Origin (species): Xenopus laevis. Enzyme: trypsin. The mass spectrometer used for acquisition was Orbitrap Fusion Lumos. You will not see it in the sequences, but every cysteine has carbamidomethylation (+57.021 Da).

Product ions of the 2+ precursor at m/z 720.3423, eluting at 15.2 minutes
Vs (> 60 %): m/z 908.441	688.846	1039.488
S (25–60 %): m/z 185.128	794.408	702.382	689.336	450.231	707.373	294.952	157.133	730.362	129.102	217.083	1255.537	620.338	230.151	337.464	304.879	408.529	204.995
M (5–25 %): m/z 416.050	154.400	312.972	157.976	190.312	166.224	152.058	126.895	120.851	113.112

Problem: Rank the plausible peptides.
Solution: LASEMNSSAVSSTR
Confidence: 99%

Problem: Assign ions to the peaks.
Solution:
y9: 908.44
y10: 1039.49
b2: 185.13
y8: 794.41
y4: 450.23
y7: 707.37
a2: 157.13
internal SE: 217.08
y12: 1255.54
y6: 620.34

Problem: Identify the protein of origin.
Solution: Lamin B1 L homeolog (lmnb1.L, Q8AVZ3), residues 277 to 290; number of other genes with the same peptide: 1.

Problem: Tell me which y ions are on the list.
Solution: y4, y6, y7, y8, y9, y10 and y12.

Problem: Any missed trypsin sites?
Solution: It has none.